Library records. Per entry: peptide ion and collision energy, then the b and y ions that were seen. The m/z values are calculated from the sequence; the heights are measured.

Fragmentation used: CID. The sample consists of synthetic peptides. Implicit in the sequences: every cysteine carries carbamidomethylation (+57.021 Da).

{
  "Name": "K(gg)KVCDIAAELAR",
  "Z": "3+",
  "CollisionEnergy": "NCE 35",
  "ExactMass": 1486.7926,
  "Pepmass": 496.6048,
  "masses": [175.12, 244.65, 246.16, 280.16, 315.68, 359.24, 371.24, 372.22, 373.19, 429.74, 465.25, 470.31, 488.28, 500.77, 509.75, 559.32, 565.29, 621.83, 623.33, 630.34, 657.35, 743.44, 745.37, 858.45, 929.49, 1000.52],
  "heights": [3, 1, 8, 5, 11, 23, 3, 5, 14, 71, 74, 6, 43, 2, 2, 88, 19, 17, 5, 100, 6, 4, 12, 11, 4, 1],
  "ion": ["y1+", "y4++", "y2+", "y5++", "y6++", "y3+", "b2+", "y7++", "b5++", "y8++", "b7++", "b3+", "y4+", "b8++", "y9++", "y5+", "b9++", "b10++", "y11++", "b4+", "b11++", "y7+", "b5+", "b6+", "b7+", "b8+"]
}

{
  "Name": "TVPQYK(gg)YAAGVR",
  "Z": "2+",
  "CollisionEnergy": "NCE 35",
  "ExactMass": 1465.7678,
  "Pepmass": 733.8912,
  "masses": [633.83, 636.35, 1041.55, 1266.66],
  "heights": [100, 1, 1, 2],
  "ion": ["y10++", "y6+", "y8+", "y10+"]
}

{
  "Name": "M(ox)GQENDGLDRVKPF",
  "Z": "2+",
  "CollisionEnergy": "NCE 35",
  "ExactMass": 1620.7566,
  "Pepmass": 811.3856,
  "masses": [263.14, 333.12, 391.23, 462.17, 566.74, 576.21, 616.27, 645.33, 646.40, 680.32, 691.24, 709.36, 728.85, 737.87, 761.43, 861.34, 931.54, 976.37, 1046.56, 1132.47, 1160.61, 1231.54, 1289.65, 1359.63],
  "heights": [54, 7, 11, 7, 21, 7, 39, 4, 50, 96, 46, 4, 21, 11, 18, 4, 93, 25, 7, 14, 14, 68, 7, 100],
  "ion": ["y2+", "b3+", "y3+", "b4+", "b10++", "b5+", "b11++", "y11++", "y5+", "b12++", "b6+", "y12++", "b13++", "y13++", "y6+", "b8+", "y8+", "b9+", "y9+", "b10+", "y10+", "b11+", "y11+", "b12+"]
}

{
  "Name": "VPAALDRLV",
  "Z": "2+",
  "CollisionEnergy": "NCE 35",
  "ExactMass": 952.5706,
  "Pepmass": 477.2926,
  "masses": [197.13, 268.17, 339.20, 362.21, 387.27, 418.75, 427.76, 452.29, 502.30, 567.31, 615.38, 686.42, 723.41, 757.46, 836.50, 854.51],
  "heights": [4, 3, 3, 2, 3, 17, 100, 4, 10, 1, 12, 11, 2, 21, 4, 5],
  "ion": ["b2+", "b3+", "b4+", "b7++", "y3+", "b8++", "y8++", "b5+", "y4+", "b6+", "y5+", "y6+", "b7+", "y7+", "b8+", "y8+"]
}

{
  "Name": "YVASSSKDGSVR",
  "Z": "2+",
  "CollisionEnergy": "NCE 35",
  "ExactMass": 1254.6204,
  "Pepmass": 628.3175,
  "masses": [263.14, 274.19, 334.18, 374.70, 418.24, 419.70, 421.21, 461.73, 497.25, 508.24, 533.27, 546.79, 595.27, 661.36, 723.37, 748.39, 835.43, 838.39, 922.46, 982.45, 993.50, 1081.52],
  "heights": [14, 1, 6, 2, 32, 5, 2, 19, 100, 1, 22, 17, 2, 11, 3, 22, 22, 20, 25, 1, 54, 3],
  "ion": ["b2+", "y2+", "b3+", "y7++", "y4+", "b8++", "b4+", "y9++", "y10++", "b5+", "y5+", "y11++", "b6+", "y6+", "b7+", "y7+", "y8+", "b8+", "y9+", "b10+", "y10+", "b11+"]
}

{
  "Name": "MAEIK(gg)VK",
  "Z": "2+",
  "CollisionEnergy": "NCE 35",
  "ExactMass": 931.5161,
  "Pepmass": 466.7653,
  "masses": [147.11, 203.08, 246.18, 332.13, 344.18, 365.73, 393.71, 401.25, 445.21, 488.32, 601.40, 687.35, 730.45, 786.42, 801.48],
  "heights": [9, 34, 14, 34, 2, 5, 1, 11, 18, 54, 53, 12, 100, 19, 43],
  "ion": ["y1+", "b2+", "y2+", "b3+", "b5++", "y5++", "b6++", "y6++", "b4+", "y3+", "y4+", "b5+", "y5+", "b6+", "y6+"]
}

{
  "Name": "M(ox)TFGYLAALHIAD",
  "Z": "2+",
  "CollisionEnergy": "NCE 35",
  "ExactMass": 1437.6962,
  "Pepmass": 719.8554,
  "masses": [205.08, 249.09, 318.17, 396.16, 453.18, 455.22, 493.77, 561.28, 568.31, 595.81, 616.24, 617.82, 639.35, 646.34, 653.34, 710.38, 729.33, 800.36, 823.47, 871.40, 984.49, 986.53, 1043.55, 1121.54, 1190.62, 1234.63, 1291.67],
  "heights": [1, 11, 4, 10, 5, 27, 2, 41, 17, 7, 10, 63, 82, 14, 100, 88, 4, 19, 34, 13, 18, 15, 38, 16, 22, 6, 8],
  "ion": ["y2+", "b2+", "y3+", "b3+", "b4+", "y4+", "y9++", "b10++", "y5+", "y11++", "b5+", "b11++", "y6+", "y12++", "b12++", "y7+", "b6+", "b7+", "y8+", "b8+", "b9+", "y9+", "y10+", "b10+", "y11+", "b11+", "y12+"]
}

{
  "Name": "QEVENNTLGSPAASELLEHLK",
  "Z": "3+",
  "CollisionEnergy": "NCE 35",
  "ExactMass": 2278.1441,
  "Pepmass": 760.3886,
  "masses": [258.11, 260.20, 357.18, 376.74, 397.26, 441.26, 484.77, 486.22, 520.29, 526.30, 555.81, 600.26, 604.34, 639.38, 647.85, 676.36, 714.31, 732.91, 752.47, 783.43, 815.35, 840.45, 881.51, 897.47, 928.44, 961.99, 968.54, 985.46, 1010.48, 1011.53, 1039.58, 1067.03, 1072.49, 1076.05, 1110.62, 1207.67, 1294.70, 1351.72],
  "heights": [1, 4, 4, 3, 11, 6, 10, 4, 7, 23, 4, 3, 62, 23, 20, 100, 7, 66, 18, 38, 4, 61, 11, 77, 4, 48, 27, 4, 7, 63, 14, 14, 3, 3, 3, 20, 3, 7],
  "ion": ["b2+", "y2+", "b3+", "y6++", "y3+", "y7++", "y8++", "b4+", "y9++", "y4+", "y10++", "b5+", "y11++", "y5+", "y12++", "y13++", "b6+", "y14++", "y6+", "y15++", "b7+", "y16++", "y7+", "y17++", "b8+", "y18++", "y8+", "b9+", "b19++", "y19++", "y9+", "b20++", "b10+", "y20++", "y10+", "y11+", "y12+", "y13+"]
}

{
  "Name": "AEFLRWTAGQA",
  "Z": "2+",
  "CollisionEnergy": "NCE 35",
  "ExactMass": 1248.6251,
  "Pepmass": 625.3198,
  "masses": [201.09, 218.11, 275.14, 346.17, 348.16, 395.20, 447.22, 452.74, 461.24, 488.26, 516.77, 525.28, 580.80, 589.80, 617.34, 633.30, 789.40, 803.42, 902.48, 904.47, 975.50, 1032.53, 1049.55],
  "heights": [7, 3, 14, 15, 8, 3, 8, 2, 6, 11, 16, 58, 100, 11, 20, 9, 17, 17, 8, 49, 68, 16, 8],
  "ion": ["b2+", "y2+", "y3+", "y4+", "b3+", "y7++", "y5+", "b7++", "b4+", "b8++", "b9++", "y9++", "b10++", "y10++", "b5+", "y6+", "y7+", "b6+", "y8+", "b7+", "b8+", "b9+", "y9+"]
}

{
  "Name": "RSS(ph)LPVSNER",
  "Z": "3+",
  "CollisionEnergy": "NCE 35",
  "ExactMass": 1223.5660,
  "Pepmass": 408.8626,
  "masses": [152.58, 175.12, 244.14, 253.12, 262.62, 304.16, 311.14, 351.18, 360.68, 418.20, 461.21, 491.22, 505.24, 524.22, 525.73, 534.74, 604.30, 621.28, 701.36, 720.34],
  "heights": [3, 3, 20, 17, 1, 7, 40, 100, 31, 9, 2, 4, 61, 62, 15, 3, 7, 6, 4, 7],
  "ion": ["y2++", "y1+", "b2+", "y4++", "b4++", "y2+", "b5++", "y6++", "b6++", "y3+", "b8++", "y8++", "y4+", "b4+", "b9++", "y9++", "y5+", "b5+", "y6+", "b6+"]
}

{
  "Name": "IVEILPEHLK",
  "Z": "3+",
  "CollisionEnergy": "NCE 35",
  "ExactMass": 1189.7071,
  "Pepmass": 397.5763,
  "masses": [199.13, 213.16, 312.18, 342.20, 368.72, 425.26, 455.29, 489.78, 526.30, 539.32, 568.37, 623.35, 736.44, 849.52],
  "heights": [1, 22, 17, 5, 5, 7, 9, 100, 1, 22, 2, 29, 6, 1],
  "ion": ["y3++", "b2+", "y5++", "b3+", "y6++", "y7++", "b4+", "y8++", "y4+", "y9++", "b5+", "y5+", "y6+", "y7+"]
}

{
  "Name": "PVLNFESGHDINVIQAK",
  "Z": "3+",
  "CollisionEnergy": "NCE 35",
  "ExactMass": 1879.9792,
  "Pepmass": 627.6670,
  "masses": [197.13, 310.21, 346.21, 424.26, 459.29, 491.24, 519.29, 547.80, 548.76, 558.36, 571.32, 591.32, 605.30, 655.84, 662.32, 672.40, 700.37, 711.85, 729.37, 768.40, 785.49, 786.39, 832.43, 842.94, 844.42, 867.94, 892.47, 900.51, 1181.63],
  "heights": [3, 2, 2, 1, 3, 3, 2, 2, 9, 3, 2, 13, 7, 4, 5, 7, 3, 5, 10, 2, 4, 23, 3, 100, 4, 2, 13, 7, 2],
  "ion": ["b2+", "b3+", "y3+", "b4+", "y4+", "b9++", "y9++", "y10++", "b10++", "y5+", "b5+", "y11++", "b11++", "y12++", "b12++", "y6+", "b6+", "b13++", "y13++", "b14++", "y7+", "y14++", "b15++", "y15++", "b8+", "b16++", "y16++", "y8+", "y11+"]
}

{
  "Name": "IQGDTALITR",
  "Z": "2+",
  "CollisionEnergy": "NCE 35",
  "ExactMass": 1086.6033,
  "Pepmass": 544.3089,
  "masses": [175.12, 242.15, 276.17, 299.17, 389.25, 414.20, 487.77, 502.33, 515.25, 573.37, 586.28, 674.42, 699.37, 789.45, 812.45, 846.47, 913.50, 974.53],
  "heights": [3, 26, 9, 3, 9, 6, 18, 6, 2, 6, 3, 9, 4, 5, 4, 100, 2, 2],
  "ion": ["y1+", "b2+", "y2+", "b3+", "y3+", "b4+", "y9++", "y4+", "b5+", "y5+", "b6+", "y6+", "b7+", "y7+", "b8+", "y8+", "b9+", "y9+"]
}